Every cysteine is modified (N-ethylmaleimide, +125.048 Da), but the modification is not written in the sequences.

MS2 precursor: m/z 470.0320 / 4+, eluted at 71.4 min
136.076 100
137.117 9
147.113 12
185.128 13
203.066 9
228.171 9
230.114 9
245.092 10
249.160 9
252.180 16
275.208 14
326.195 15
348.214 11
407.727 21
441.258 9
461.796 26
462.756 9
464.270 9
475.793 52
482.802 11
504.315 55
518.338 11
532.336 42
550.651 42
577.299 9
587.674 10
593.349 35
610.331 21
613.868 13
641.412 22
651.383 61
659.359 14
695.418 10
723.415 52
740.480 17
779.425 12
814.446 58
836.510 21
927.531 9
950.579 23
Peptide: VKIDRPAGIIYFTQKK [confident, 99%]
Mods: none
Theoretical neutral mass: 1876.0935 Da
Precursor mass error: +2.9 ppm
Intensity explained: 64%
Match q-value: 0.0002
Taxon: Drosophila melanogaster
Order not shown by the fragments: I3-I9, T13-Q14
Peaks accounted for: immonium Y 136.076; y1 147.113; b2 228.171; internal-TQ 230.114; y2 275.208; y5²⁺ 326.195; y6²⁺ 407.727; y7²⁺ 464.270; b9²⁺ 475.793; y4 504.315; b10²⁺ 532.336; y14³⁺ 550.651; y15³⁺ 593.349; b11²⁺ 613.868; y5 651.383; y6 814.446; y7 927.531; b9 950.579

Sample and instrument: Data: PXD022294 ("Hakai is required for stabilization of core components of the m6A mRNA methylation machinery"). The sample under study is from Drosophila melanogaster. The sample: strain: S2R+; material: cells; silac mix: Hakai knockdown (heavy) vs lacZ control knockdown (light), forward. The proteins had been digested by trypsin. MS/MS on Q Exactive Plus, fragmentation by HCD.